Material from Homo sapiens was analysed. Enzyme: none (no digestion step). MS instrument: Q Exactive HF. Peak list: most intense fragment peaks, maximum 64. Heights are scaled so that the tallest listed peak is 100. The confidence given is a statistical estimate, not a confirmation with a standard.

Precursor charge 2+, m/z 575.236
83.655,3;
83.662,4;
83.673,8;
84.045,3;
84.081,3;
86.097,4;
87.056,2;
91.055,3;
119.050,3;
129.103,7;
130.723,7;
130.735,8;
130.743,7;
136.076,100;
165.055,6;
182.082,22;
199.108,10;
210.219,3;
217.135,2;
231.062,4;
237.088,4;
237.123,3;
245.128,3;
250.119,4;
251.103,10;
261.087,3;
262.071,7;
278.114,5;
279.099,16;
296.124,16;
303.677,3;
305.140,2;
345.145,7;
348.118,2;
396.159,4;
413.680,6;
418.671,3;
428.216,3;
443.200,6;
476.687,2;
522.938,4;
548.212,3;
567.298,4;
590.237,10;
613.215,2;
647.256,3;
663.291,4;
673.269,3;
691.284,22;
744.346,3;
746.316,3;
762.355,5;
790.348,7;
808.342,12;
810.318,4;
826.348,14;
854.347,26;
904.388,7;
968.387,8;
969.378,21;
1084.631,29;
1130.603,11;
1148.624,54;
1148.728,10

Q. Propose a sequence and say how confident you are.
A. GRNDM[+15.9949]TYNY, probability 0.99

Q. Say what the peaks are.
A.
| m/z | ion |
|---|---|
| 136.076 | immonium Y |
| 854.347 | b7 |
| 691.284 | b6 |
| 182.082 | y1 |
| 296.124 | y2 |
| 279.099 | y2-NH3 |
| 826.348 | a7 |
| 590.237 | b5 |
| 968.387 | b8 |
| 790.348 | b7-CH4SO |
| 904.388 | b8-CH4SO |
| 443.200 | b4 |
| 278.114 | y2-H2O |
| 663.291 | a6 |
| 673.269 | b6-H2O |
| 418.671 | b7-H2O++ |
| 87.056 | immonium N |

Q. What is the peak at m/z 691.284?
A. m/z 691.284 is labelled b6, which refers to the first 6 residues (GRNDMT), charge 1+.